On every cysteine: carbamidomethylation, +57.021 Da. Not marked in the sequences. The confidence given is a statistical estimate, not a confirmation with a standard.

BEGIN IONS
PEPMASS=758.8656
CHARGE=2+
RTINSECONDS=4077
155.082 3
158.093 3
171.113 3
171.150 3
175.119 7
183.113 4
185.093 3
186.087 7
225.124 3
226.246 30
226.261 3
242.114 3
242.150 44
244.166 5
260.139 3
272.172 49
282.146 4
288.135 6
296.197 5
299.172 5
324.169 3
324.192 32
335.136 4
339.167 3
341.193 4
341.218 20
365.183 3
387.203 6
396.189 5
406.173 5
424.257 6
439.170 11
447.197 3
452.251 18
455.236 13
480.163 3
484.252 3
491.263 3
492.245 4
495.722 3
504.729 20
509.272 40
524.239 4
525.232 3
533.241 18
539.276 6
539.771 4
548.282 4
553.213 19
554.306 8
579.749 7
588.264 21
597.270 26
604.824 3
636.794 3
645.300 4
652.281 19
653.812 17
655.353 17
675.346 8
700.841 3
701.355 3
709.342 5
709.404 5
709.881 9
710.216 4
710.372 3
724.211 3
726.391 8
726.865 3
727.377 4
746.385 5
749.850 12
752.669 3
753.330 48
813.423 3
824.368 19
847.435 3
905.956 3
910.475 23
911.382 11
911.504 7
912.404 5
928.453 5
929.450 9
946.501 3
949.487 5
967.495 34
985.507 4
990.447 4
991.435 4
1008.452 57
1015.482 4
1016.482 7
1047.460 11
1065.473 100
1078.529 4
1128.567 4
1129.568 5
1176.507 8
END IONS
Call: (-17.03)-QVLQGPSATVNS(+79.97)PR (0.99)
Modifications: cyclisation to pyroglutamate on the N-terminus and phosphorylation on S12; Molecular formula: C61H102N19O24P; Theoretical neutral mass: 1515.7083 Da; Share of listed intensity explained: 78%; Backbone bonds with an ion: 11 of 13; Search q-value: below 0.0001
Ions assigned:
- 155.082: int. GP
- 158.093: y(1)-NH3
- 175.119: y(1)
- 183.113: a(2)
- 185.093: int. PS
- 186.087: int. QG
- 242.114: int. GPS
- 242.150: int. LQ
- 272.172: y(2)
- 296.197: a(3)
- 299.172: int. LQG
- 324.192: b(3)
- 341.193: y(3)-H3PO4
- 341.218: int. VLQ
- 424.257: a(4)
- 439.170: y(3)
- 447.197: y(8)-H2O++
- 452.251: b(4)
- 455.236: y(4)-H3PO4
- 484.252: y(10)-H3PO4++
- 491.263: b(5)-H2O
- 492.245: b(5)-NH3
- 495.722: y(9)-H2O++
- 504.729: y(9)++
- 509.272: b(5)
- 524.239: y(10)-H2O++
- 533.241: y(10)++
- 548.282: y(11)-H3PO4++
- 553.213: y(4)
- 554.306: y(5)-H3PO4
- 588.264: y(11)-H2O++
- 597.270: y(11)++
- 604.824: y(12)-H3PO4++
- 645.300: y(12)-NH3++
- 652.281: y(5)
- 653.812: y(12)++
- 655.353: y(6)-H3PO4
- 675.346: b(7)-H2O
- 726.391: y(7)-H3PO4
- 746.385: b(8)-H2O
- 749.850: prec-H2O++
- 753.330: y(6)
- 813.423: y(8)-H3PO4
- 824.368: y(7)
- 847.435: b(9)-H2O
- 910.475: y(9)-H3PO4
- 946.501: b(10)-H2O
- 967.495: y(10)-H3PO4
- 990.447: y(9)-H2O
- 1008.452: y(9)
- 1047.460: y(10)-H2O
- 1065.473: y(10)
- 1176.507: y(11)-NH3

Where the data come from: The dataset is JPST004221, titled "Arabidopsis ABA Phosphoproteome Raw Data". Source organism: Arabidopsis thaliana. Conditions of this sample: strain: Col-0; genotype: wild type; material: shoot; treatment: abscisic acid (ABA); dose: 50 µM; time: 90 min; extract: phosphopeptide enrichment (HAMMOC). Protease used: trypsin. Instrument: Q Exactive; fragmentation: HCD.